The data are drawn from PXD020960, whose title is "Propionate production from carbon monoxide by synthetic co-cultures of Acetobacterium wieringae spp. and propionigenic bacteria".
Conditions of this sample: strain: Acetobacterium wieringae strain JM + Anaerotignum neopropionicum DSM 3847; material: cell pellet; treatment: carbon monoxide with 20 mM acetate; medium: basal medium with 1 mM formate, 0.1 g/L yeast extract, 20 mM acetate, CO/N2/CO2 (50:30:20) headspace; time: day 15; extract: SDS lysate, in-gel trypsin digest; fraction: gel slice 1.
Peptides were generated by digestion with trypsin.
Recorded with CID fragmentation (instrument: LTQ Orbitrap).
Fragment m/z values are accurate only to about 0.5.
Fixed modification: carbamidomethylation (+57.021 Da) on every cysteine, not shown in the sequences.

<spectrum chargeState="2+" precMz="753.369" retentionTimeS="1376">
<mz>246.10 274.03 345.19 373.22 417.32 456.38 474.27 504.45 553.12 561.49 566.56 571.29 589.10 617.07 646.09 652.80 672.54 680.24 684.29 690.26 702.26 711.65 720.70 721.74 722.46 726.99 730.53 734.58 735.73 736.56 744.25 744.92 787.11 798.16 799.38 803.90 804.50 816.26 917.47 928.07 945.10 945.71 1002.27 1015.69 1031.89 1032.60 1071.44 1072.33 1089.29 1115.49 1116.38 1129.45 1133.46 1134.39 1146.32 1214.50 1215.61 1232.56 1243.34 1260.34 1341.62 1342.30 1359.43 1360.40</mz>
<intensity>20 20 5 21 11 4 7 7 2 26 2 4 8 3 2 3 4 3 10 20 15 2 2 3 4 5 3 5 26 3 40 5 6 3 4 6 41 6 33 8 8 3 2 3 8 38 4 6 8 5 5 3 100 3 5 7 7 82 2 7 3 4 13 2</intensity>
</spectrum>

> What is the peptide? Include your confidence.
CIVTDLNEGSGNVK, near certain, 99%

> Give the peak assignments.
246.10	y2 or a2
274.03	b2
345.19	a3
373.22	b3
417.32	y4
474.27	b4
561.49	y6 or a5
571.29	b5-H2O
589.10	b5
684.29	b6-H2O
690.26	y7
702.26	b6
744.25	parent-H2O(2+)
798.16	b7-H2O
799.38	b7-NH3
804.50	y8
816.26	b7
917.47	y9
1002.27	b9
1032.60	y10
1071.44	b10-H2O
1072.33	b10-NH3
1089.29	b10
1115.49	y11-H2O
1116.38	y11-NH3
1129.45	b11-NH3
1133.46	y11
1134.39	y11 isotope
1146.32	b11
1214.50	y12-H2O
1215.61	y12-NH3
1232.56	y12
1243.34	b12-NH3
1260.34	b12
1341.62	b13-H2O
1359.43	b13
1360.40	b13 isotope

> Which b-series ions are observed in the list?
b2, b3, b4, b5, b6, b7, b9, b10, b11, b12 and b13.

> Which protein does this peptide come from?
4-hydroxy-3-methylbut-2-enyl diphosphate reductase (ispH, A0A1F2PHE8, Acetobacterium wieringae), residues 386 to 399.

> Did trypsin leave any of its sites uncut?
There are none.

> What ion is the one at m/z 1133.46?
At m/z 1133.46 the ion is y11, which denotes the last 11 residues (TDLNEGSGNVK), charge 1+.